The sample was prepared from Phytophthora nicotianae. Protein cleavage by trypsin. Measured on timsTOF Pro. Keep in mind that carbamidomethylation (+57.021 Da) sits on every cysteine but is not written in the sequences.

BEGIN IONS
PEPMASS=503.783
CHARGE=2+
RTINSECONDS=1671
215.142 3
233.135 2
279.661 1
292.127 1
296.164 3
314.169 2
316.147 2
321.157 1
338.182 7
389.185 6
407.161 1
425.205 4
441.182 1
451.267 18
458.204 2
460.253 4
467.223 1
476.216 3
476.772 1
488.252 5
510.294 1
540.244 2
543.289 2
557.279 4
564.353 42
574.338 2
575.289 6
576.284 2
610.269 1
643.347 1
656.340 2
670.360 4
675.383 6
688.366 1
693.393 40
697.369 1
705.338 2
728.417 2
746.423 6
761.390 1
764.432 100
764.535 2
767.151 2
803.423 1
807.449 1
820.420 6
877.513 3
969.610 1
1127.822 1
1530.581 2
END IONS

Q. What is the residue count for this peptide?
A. The peptide has 8 residues.

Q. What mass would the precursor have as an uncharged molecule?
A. Multiplying (m/z − 1.00728) by 2 gives a neutral mass of 1005.551 Da.

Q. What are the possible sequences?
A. EIAELLYR
Chance of being right: 99%
Other contenders: nothing close

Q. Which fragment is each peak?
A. 215.142 [a2]; 296.164 [b3-H2O]; 314.169 [b3]; 321.157 [y2-NH3]; 338.182 [y2]; 425.205 [b4-H2O]; 451.267 [y3]; 564.353 [y4]; 675.383 [y5-H2O]; 693.393 [y5]; 746.423 [y6-H2O]; 764.432 [y6]; 877.513 [y7]

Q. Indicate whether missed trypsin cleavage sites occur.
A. None were missed.